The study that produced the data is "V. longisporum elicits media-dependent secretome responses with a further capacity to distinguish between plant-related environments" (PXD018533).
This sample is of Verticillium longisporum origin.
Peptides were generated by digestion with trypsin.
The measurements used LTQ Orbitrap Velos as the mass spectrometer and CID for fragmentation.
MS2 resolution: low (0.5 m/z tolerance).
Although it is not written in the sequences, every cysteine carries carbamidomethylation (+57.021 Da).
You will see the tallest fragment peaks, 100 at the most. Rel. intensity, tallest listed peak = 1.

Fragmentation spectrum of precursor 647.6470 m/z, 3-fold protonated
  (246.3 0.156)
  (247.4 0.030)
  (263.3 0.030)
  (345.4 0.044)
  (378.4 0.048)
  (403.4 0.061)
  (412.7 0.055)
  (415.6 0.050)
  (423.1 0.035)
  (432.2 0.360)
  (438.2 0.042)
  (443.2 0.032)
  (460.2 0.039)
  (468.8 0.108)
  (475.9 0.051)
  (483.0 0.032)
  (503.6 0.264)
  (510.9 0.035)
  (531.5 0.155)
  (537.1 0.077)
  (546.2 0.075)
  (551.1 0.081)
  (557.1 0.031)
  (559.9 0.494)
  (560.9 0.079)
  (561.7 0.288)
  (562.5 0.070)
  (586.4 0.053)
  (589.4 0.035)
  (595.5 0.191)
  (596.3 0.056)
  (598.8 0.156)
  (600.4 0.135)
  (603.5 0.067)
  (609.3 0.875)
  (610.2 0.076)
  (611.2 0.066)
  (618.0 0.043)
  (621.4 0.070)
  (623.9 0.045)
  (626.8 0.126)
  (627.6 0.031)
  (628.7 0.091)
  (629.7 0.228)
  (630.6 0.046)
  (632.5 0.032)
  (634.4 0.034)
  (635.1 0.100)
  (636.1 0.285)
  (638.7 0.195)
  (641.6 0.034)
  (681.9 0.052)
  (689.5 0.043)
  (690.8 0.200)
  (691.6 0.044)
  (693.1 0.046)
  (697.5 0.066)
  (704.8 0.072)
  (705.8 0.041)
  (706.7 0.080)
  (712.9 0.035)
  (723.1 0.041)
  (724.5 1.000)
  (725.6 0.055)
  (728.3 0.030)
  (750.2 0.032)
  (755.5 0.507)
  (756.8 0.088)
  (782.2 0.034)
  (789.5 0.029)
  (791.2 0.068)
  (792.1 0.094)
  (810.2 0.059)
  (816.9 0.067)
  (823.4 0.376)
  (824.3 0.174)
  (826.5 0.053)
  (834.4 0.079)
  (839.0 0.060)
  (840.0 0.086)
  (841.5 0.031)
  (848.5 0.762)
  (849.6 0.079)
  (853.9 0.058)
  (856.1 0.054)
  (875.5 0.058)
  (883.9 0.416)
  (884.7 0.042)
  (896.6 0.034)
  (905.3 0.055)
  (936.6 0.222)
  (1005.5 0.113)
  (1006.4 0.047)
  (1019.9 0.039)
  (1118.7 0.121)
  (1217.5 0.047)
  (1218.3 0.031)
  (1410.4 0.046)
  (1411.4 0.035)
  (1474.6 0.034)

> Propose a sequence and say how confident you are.
VRDDADWFLVYEWAR
Confidence: 99%
Not ruled out: none

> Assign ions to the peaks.
246.3  y2
432.2  y3
468.8  y7^2+
503.6  b8^2+
551.1  b9-H2O^2+
559.9  b9^2+
561.7  y4
562.5  y4 iso1
600.4  b10-H2O^2+
609.3  b10^2+
626.8  y9-H2O^2+ or y9-NH3^2+
690.8  b11^2+
693.1  y10^2+
724.5  y5
725.6  y5 iso1
755.5  b12^2+
823.4  y6
824.3  y6 iso1
848.5  b13^2+
883.9  b14^2+
936.6  y7
1005.5  b8
1006.4  b8 iso1
1118.7  b9

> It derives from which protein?
Neutral ceramidase (BN1723_012101, A0A0G4LEG4), residues 900 to 914 (not unique: other genes encoding it, 4).

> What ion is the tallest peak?
m/z: 724.5 | Ion: y5 | Description: the last 5 residues (YEWAR), charge 1+